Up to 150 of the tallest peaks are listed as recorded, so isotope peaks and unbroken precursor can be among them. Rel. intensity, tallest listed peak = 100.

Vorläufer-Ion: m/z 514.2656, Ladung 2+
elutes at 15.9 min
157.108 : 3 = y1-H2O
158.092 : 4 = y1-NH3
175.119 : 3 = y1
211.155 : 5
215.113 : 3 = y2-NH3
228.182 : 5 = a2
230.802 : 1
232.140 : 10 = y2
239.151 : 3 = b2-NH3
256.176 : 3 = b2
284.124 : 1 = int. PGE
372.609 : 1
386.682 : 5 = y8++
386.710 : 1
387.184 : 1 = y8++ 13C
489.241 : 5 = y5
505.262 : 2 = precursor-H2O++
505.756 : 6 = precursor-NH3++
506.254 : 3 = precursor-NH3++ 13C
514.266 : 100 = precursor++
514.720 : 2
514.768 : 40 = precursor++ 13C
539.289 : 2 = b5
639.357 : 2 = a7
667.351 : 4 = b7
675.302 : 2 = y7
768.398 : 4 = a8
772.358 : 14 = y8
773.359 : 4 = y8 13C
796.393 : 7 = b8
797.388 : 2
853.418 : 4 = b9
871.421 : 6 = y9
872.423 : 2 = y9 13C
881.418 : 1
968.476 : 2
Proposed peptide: RVPGEGAEGR - 99%
Formula: C41H70N16O15
Precursor mass error: -3.9 ppm
Intensity explained: 94%
Bonds covered: 7 of 9
Source protein: VASt domain-containing protein (AXG93_223s1190, A0A176W6D9)
Protein's organism: Marchantia polymorpha
Neutral mass: 1026.517 Da

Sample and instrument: Sample origin: Marchantia polymorpha. Digestion protease: trypsin. Instrument = Orbitrap Exploris 480; fragmentation = HCD.